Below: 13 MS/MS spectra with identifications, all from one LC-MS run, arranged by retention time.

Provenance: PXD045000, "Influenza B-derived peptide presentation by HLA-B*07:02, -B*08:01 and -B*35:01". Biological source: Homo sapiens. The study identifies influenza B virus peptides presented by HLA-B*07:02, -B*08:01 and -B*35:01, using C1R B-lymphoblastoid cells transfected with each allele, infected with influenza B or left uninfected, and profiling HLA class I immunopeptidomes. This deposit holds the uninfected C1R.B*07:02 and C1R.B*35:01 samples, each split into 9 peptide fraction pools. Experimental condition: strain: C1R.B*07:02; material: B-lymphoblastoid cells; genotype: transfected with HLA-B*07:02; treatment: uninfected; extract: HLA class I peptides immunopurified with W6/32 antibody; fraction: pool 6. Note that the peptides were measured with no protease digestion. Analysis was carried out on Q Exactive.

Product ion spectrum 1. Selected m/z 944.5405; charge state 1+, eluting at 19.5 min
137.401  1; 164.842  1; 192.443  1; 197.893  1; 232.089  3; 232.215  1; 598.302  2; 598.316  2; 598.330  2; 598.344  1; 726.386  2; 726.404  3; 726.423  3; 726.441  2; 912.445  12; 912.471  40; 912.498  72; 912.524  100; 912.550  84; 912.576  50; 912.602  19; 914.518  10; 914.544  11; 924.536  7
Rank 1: VPSEGKKSL
Confidence: 90%
Elemental formula: C41H73N11O14; Error: -0.7 ppm; Backbone bonds with an ion: 2 of 8; Stretches of unproven order: V1-K6, S8-L9
Peaks accounted for: 598.316 -> b6 | 726.423 -> b7

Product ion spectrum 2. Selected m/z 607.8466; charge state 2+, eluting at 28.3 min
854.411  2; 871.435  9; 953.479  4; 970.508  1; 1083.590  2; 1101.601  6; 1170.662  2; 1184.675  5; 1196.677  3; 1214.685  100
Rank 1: SPRTRTGDVLL
Confidence: 90%
Elemental formula: C51H91N17O17; Error: +0.6 ppm; Backbone bonds with an ion: 3 of 10; Stretches of unproven order: S1-D8
Peaks accounted for: 854.411 -> b8-NH3 | 871.435 -> b8 | 953.479 -> b9-NH3 | 970.508 -> b9 | 1083.590 -> b10 | 1214.685 -> parent

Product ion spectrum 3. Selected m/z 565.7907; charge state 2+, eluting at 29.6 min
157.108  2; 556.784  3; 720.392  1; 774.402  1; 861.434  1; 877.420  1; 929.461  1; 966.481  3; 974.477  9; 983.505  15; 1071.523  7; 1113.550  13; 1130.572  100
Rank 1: RPFYRASSF
Confidence: 90%
Elemental formula: C53H75N15O13; Error: -0.0 ppm; Backbone bonds with an ion: 3 of 8; Stretches of unproven order: F3-R5, A6-F9
Peaks accounted for: 556.784 -> parent-H2O²⁺ | 720.392 -> b5 | 774.402 -> b6-NH3 | 861.434 -> b7-NH3 | 877.420 -> y7 | 974.477 -> y8 | 1130.572 -> parent

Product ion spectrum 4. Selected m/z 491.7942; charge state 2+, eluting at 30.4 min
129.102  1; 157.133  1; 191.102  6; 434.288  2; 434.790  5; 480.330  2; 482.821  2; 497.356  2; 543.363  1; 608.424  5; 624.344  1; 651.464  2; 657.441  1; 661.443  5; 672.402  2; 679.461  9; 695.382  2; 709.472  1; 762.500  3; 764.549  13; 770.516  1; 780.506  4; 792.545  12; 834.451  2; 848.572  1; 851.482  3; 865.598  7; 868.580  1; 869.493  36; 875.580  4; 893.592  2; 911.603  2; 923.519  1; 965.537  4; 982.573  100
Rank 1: GPREALARL
Confidence: 90%
Elemental formula: C42H75N15O12; Error: +1.9 ppm; Backbone bonds with an ion: 5 of 8; Stretches of unproven order: G1-R3, A5-L6
Peaks accounted for: 543.363 -> y5 | 624.344 -> b6 | 672.402 -> y6 | 695.382 -> b7 | 834.451 -> b8-NH3 | 851.482 -> b8 | 982.573 -> parent
Further peaks fit a co-eluting peptide: RPLLKAITA, 2+, precursor 491.83. Ions: 191.102 -> y2 | 480.330 -> b4 | 608.424 -> b5 | 679.461 -> b6 | 792.545 -> b7 | 893.592 -> b8

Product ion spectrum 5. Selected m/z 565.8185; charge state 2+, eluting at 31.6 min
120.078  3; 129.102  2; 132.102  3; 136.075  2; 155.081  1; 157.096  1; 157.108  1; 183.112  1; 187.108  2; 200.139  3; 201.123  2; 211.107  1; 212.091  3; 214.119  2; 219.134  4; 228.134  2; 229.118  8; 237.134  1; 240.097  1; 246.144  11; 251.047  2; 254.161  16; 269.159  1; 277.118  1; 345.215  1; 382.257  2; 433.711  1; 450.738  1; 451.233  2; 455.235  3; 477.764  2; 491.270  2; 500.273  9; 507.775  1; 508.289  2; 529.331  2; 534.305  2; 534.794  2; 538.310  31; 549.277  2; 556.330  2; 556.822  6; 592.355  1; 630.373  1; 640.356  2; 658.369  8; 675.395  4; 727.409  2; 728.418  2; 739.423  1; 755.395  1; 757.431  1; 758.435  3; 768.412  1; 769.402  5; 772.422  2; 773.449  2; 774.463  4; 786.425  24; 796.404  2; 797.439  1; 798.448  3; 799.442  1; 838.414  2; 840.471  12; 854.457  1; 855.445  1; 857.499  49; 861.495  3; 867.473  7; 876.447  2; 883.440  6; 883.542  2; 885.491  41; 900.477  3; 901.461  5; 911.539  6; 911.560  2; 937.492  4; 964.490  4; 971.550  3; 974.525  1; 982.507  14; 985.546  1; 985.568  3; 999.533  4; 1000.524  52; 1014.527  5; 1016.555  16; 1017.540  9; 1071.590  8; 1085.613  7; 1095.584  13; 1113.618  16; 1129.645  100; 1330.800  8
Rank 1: RPKFEQVNL
Confidence: 99%
Elemental formula: C51H83N15O14; Error: -1.7 ppm; Backbone bonds with an ion: 8 of 8; Stretches of unproven order: none
Peaks accounted for: 120.078 -> F immonium | 132.102 -> y1 | 228.134 -> y2-H2O | 229.118 -> y2-NH3 | 237.134 -> b2-NH3 | 246.144 -> y2 | 254.161 -> b2 | 345.215 -> y3 | 382.257 -> b3 | 491.270 -> b8-H2O²⁺ | 500.273 -> b8²⁺ | 529.331 -> b4 | 556.822 -> parent-H2O²⁺ | 630.373 -> a5 | 640.356 -> b5-H2O | 658.369 -> b5 | 758.435 -> a6 | 768.412 -> b6-H2O | 769.402 -> b6-NH3 | 786.425 -> b6 | 857.499 -> a7 | 867.473 -> b7-H2O | 885.491 -> b7 | 974.525 -> y8 | 982.507 -> b8-NH3 | 999.533 -> b8

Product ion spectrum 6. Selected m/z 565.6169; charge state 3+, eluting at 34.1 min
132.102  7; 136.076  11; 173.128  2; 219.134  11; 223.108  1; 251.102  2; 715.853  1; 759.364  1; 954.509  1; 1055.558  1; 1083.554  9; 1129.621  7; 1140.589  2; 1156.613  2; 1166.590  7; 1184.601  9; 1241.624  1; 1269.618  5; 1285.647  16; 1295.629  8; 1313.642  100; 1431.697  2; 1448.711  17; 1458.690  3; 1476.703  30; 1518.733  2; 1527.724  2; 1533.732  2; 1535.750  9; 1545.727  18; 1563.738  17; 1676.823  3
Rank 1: RPRESLGGTETEYSL
Confidence: 90%
Elemental formula: C71H115N21O27; Error: +1.0 ppm; Backbone bonds with an ion: 6 of 14; Stretches of unproven order: R1-T9
Peaks accounted for: 132.102 -> y1 | 136.076 -> Y immonium | 219.134 -> y2 | 223.108 -> internal-YS-CO | 251.102 -> internal-YS | 954.509 -> b9 | 1055.558 -> a10 | 1083.554 -> b10 | 1156.613 -> a11 | 1166.590 -> b11-H2O | 1184.601 -> b11 | 1285.647 -> a12 | 1295.629 -> b12-H2O | 1313.642 -> b12 | 1448.711 -> a13 | 1458.690 -> b13-H2O | 1476.703 -> b13 | 1535.750 -> a14 | 1545.727 -> b14-H2O | 1563.738 -> b14

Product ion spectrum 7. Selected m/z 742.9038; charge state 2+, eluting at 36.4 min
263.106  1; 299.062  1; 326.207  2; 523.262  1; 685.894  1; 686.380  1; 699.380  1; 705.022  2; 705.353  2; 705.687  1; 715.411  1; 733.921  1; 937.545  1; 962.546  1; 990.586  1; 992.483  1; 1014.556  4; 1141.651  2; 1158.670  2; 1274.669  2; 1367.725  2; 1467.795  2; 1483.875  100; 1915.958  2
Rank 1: LPGPKPGAPFPNGHV
Confidence: 90%
Elemental formula: C70H105N19O17; Error: -0.4 ppm; Backbone bonds with an ion: 4 of 14; Stretches of unproven order: L1-P2, G3-K5, P6-F10, P11-H14
Peaks accounted for: 523.262 -> y5 | 962.546 -> b10 | 992.483 -> y10 | 1274.669 -> y13 | 1367.725 -> b14

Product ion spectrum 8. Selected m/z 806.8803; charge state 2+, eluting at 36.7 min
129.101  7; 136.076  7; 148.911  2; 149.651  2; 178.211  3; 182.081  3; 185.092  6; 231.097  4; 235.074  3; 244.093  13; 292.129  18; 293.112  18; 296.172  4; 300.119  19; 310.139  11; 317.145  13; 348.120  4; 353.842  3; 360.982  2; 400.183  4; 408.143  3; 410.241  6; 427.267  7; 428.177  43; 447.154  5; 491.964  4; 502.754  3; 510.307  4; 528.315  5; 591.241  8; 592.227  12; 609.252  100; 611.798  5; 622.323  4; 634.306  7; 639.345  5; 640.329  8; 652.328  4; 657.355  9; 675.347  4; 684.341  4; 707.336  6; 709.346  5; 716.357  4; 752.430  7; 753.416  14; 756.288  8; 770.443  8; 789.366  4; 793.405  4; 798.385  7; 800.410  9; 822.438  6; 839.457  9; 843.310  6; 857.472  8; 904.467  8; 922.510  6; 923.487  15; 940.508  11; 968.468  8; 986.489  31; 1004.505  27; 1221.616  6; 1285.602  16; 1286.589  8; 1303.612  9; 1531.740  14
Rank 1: QGKITELSM[Oxidation]PSDQY
Confidence: 99%
Elemental formula: C68H109N17O26S; Error: +0.6 ppm; Backbone bonds with an ion: 8 of 13; Stretches of unproven order: Q1-I4, P10-D12
Peaks accounted for: 136.076 -> Y immonium | 182.081 -> y1 | 185.092 -> internal-PS | 231.097 -> internal-TE | 235.074 -> internal-SM[Oxidation] | 244.093 -> internal-DQ | 292.129 -> y2-H2O | 293.112 -> y2-NH3 | 296.172 -> b3-H2O | 300.119 -> internal-PSD | 310.139 -> y2 | 408.143 -> y3-NH3 | 410.241 -> b4-NH3 | 427.267 -> b4 | 428.177 -> internal-PSDQ | 447.154 -> internal-M[Oxidation]PSD | 502.754 -> b9²⁺ | 510.307 -> b5-H2O | 528.315 -> b5 | 591.241 -> y5-H2O | 592.227 -> y5-NH3 | 609.252 -> y5 | 639.345 -> b6-H2O | 640.329 -> b6-NH3 | 657.355 -> b6 | 707.336 -> b13-H2O²⁺ | 752.430 -> b7-H2O | 753.416 -> b7-NH3 | 756.288 -> y6 | 770.443 -> b7 | 839.457 -> b8-H2O | 843.310 -> y7 | 857.472 -> b8 | 940.508 -> b9-CH4SO | 986.489 -> b9-H2O | 1004.505 -> b9 | 1285.602 -> b12-H2O | 1286.589 -> b12-NH3 | 1303.612 -> b12

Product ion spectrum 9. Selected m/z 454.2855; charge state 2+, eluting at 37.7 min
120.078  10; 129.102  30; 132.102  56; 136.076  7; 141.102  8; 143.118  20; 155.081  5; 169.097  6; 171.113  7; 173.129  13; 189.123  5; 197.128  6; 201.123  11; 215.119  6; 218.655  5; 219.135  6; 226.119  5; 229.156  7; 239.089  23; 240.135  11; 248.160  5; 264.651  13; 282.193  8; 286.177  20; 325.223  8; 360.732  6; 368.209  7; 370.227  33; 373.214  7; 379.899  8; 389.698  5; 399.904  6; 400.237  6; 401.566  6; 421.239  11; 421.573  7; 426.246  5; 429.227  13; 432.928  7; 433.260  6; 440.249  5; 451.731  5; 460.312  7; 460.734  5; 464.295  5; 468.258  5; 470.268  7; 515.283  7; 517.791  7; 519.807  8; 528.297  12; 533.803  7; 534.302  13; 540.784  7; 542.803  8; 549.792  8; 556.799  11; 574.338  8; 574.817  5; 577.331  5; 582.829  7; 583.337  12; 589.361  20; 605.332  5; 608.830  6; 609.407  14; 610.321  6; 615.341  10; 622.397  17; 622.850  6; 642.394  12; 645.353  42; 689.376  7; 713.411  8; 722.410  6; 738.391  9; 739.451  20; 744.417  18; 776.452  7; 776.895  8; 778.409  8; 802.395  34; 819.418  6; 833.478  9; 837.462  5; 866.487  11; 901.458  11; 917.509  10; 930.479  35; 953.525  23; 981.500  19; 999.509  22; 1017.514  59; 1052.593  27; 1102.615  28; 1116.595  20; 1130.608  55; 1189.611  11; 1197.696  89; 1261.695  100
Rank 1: KPVPLSPGL
Confidence: 90%
Elemental formula: C43H74N10O11; Error: +2.9 ppm; Backbone bonds with an ion: 5 of 8; Stretches of unproven order: K1-V3, P4-L5
Peaks accounted for: 132.102 -> y1 | 171.113 -> y2-H2O | 189.123 -> y2 | 286.177 -> y3 | 325.223 -> b3 | 373.214 -> y4 | 583.337 -> y6 | 622.397 -> b6 | 776.452 -> b8

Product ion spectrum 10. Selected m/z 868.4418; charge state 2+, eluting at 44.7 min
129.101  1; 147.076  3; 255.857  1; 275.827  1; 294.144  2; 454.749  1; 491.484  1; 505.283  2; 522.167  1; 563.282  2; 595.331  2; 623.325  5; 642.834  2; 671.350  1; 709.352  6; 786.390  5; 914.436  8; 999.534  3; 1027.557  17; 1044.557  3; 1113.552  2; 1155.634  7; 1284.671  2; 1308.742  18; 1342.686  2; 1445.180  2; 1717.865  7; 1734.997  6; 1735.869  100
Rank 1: [Gln->pyro-Glu]-QRNQIYQIKEGTFQ
Confidence: 99%
Elemental formula: C77H118N22O24; Error: +0.1 ppm; Backbone bonds with an ion: 8 of 13; Stretches of unproven order: Q1-I5, Q7-I8
Peaks accounted for: 147.076 -> y1 | 294.144 -> y2 | 595.331 -> a5 | 623.325 -> b5 | 642.834 -> b10²⁺ | 671.350 -> b11²⁺ | 709.352 -> y6 | 786.390 -> b6 | 1113.552 -> y9 | 1155.634 -> b9 | 1284.671 -> b10 | 1735.869 -> parent

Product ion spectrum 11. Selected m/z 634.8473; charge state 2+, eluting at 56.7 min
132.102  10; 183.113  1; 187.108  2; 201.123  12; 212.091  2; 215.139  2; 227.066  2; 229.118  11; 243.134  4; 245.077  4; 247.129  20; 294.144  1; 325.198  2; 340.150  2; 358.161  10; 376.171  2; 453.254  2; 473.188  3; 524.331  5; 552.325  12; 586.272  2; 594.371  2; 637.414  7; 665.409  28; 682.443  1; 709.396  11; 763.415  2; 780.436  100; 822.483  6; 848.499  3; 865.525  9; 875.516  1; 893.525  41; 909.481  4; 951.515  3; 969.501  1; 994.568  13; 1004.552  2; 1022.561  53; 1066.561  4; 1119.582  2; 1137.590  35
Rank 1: APRQVLDLEDL
Confidence: 99%
Elemental formula: C55H93N15O19; Error: +2.2 ppm; Backbone bonds with an ion: 8 of 10; Stretches of unproven order: A1-R3
Peaks accounted for: 132.102 -> y1 | 215.139 -> internal-LE-CO | 227.066 -> internal-ED-H2O | 229.118 -> y2-H2O | 243.134 -> internal-LE | 245.077 -> internal-ED | 247.129 -> y2 | 325.198 -> b3 | 358.161 -> y3-H2O | 376.171 -> y3 | 453.254 -> b4 | 473.188 -> internal-DLED | 524.331 -> a5 | 552.325 -> b5 | 586.272 -> y5-H2O | 594.371 -> internal-PRQVL | 637.414 -> a6 | 665.409 -> b6 | 709.396 -> internal-PRQVLD | 763.415 -> b7-NH3 | 780.436 -> b7 | 865.525 -> a8 | 875.516 -> b8-H2O | 893.525 -> b8 | 994.568 -> a9 | 1004.552 -> b9-H2O | 1022.561 -> b9 | 1119.582 -> b10-H2O | 1137.590 -> b10

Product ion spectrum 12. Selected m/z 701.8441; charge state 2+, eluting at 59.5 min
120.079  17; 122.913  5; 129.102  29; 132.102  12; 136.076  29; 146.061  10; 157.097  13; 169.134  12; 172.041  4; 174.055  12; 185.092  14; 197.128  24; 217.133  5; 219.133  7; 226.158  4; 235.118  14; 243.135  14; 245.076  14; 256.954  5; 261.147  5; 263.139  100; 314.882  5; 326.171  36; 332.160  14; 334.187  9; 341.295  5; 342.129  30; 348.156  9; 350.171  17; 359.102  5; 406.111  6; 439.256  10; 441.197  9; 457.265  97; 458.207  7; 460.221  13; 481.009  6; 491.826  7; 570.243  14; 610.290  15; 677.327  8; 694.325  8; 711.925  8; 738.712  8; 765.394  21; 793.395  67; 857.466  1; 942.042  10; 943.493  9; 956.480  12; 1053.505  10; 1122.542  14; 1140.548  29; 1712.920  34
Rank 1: SPFQPHVPYSPF
Confidence: 99%
Elemental formula: C69H91N15O17; Error: +1.4 ppm; Backbone bonds with an ion: 7 of 11; Stretches of unproven order: S1-P2, P5-H6, P8-Y9, P11-F12
Peaks accounted for: 120.079 -> F immonium | 136.076 -> Y immonium | 157.097 -> a2 | 185.092 -> b2 | 263.139 -> y2 | 332.160 -> b3 | 334.187 -> internal-PHV | 348.156 -> internal-PYS | 350.171 -> y3 | 460.221 -> b4 | 610.290 -> y5 | 694.325 -> b6 | 793.395 -> b7 | 1053.505 -> b9 | 1122.542 -> b10-H2O | 1140.548 -> b10

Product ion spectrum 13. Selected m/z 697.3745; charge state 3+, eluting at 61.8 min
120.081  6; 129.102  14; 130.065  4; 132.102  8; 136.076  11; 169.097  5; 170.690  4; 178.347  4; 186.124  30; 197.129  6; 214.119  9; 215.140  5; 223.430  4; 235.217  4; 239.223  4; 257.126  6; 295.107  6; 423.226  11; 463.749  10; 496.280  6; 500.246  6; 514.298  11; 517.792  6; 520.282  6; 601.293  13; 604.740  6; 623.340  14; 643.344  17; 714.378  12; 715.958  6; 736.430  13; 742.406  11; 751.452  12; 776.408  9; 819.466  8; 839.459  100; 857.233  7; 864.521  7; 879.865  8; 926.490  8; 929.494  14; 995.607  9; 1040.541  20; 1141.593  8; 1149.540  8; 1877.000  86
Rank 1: NVPPEVTVLTNSPVELREP
Confidence: 90%
Elemental formula: C92H152N24O31; Error: -1.8 ppm; Backbone bonds with an ion: 8 of 18; Stretches of unproven order: N1-V2, P3-L9, L16-P19
Peaks accounted for: 186.124 -> a2 | 197.129 -> internal-VP | 214.119 -> b2 | 215.140 -> internal-LT | 423.226 -> internal-VPPE | 463.749 -> y8²⁺ | 496.280 -> y4-H2O | 514.298 -> y4 | 623.340 -> internal-PPEVTV | 643.344 -> y5 | 742.406 -> y6 | 839.459 -> y7 | 926.490 -> y8 | 1040.541 -> y9 | 1141.593 -> y10 | 1877.000 -> y17